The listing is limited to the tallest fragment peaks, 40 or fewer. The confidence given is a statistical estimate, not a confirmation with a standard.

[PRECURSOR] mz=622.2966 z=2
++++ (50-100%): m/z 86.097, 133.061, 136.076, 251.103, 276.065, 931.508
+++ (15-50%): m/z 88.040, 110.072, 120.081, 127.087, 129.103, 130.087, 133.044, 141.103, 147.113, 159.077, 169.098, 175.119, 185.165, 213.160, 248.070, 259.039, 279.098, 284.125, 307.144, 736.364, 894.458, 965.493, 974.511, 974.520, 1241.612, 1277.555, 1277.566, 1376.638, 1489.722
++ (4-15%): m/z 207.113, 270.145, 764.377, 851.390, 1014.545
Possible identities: {"DYADNELYIK": 0.90}
Chemical formula: C56H82N12O20
Monoisotopic mass: 1242.5768 Da
Precursor mass error: +1.5 ppm
Bond coverage: 3 of 9
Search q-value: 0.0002
Observed mass: 1242.579 Da
Order taken from the database: D1-Y2, D4-I9
What each peak is: 86.097 (immonium L/I); 88.040 (a(1)); 129.103 (y(1)-H2O); 130.087 (y(1)-NH3); 136.076 (immonium Y); 147.113 (y(1)); 251.103 (a(2)); 279.098 (b(2)); 894.458 (y(7)); 965.493 (y(8))

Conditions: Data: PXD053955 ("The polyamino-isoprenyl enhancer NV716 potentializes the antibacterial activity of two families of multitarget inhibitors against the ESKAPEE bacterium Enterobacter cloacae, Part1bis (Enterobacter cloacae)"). The sample under study is from Enterobacter cloacae. The sample: strain: ATCC 23355; material: cell lysate; extract: streptavidin enrichment of click-labelled proteins. Cleavage enzyme: trypsin. Instrument = Q Exactive Plus. Fragment m/z values are singly charged equivalents where a charge could be assigned, and as recorded otherwise.